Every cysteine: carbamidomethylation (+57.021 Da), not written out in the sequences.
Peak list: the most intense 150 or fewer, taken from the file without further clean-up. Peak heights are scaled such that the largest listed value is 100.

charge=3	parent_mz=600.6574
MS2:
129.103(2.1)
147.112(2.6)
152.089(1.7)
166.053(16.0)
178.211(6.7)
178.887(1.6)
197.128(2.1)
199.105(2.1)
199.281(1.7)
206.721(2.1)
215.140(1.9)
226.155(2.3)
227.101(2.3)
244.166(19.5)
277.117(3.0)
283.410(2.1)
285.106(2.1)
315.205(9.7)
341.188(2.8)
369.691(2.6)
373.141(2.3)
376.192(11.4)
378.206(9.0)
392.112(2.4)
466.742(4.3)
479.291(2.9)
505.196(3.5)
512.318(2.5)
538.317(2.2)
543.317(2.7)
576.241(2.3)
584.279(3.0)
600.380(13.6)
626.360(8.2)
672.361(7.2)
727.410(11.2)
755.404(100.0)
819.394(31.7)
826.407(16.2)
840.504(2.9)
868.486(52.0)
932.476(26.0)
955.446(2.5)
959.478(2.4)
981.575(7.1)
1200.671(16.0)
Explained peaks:
ion	m/z
y1-H2O	129.103
y1	147.112
y2-H2O	226.155
y2	244.166
y3	315.205
b6-NH3(2+)	369.691
b6(2+)	378.206
internal M[Oxidation]ED	392.112
y8(2+)	466.742
internal IM[Oxidation]ED	505.196
b4	512.318
y5	543.317
b5	626.360
y6	672.361
a6	727.410
b6	755.404
y7	819.394
b7	868.486
y8	932.476
b8	981.575
Assignment: LRELNEIIM[Oxidation]EDIAPK
How sure: high, 99%
Next best: none
PTMs: oxidation on M9 | Chemical formula: C78H134N20O26S | Calculated monoisotopic mass: 1798.9499 Da | Error: +0.3 ppm | Explained intensity: 71% | Cleavages seen: 10 of 14 | Protein's organism: Trichoplusia ni | Neutral mass: 1798.950 Da | Residues whose order the peaks leave open: L1-L4, D11-I12

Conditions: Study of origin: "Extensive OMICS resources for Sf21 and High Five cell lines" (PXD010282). The study's record names Spodoptera frugiperda and Trichoplusia ni. Sample conditions: strain: High Five; material: cells; extract: tryptic peptides, high pH reversed-phase prefractionated; method: MaxQuant Andromeda peak list, HCD FTMS. Enzyme used for proteolysis: trypsin. Fragment peaks have been charge-reduced to 1+ wherever their charge could be determined.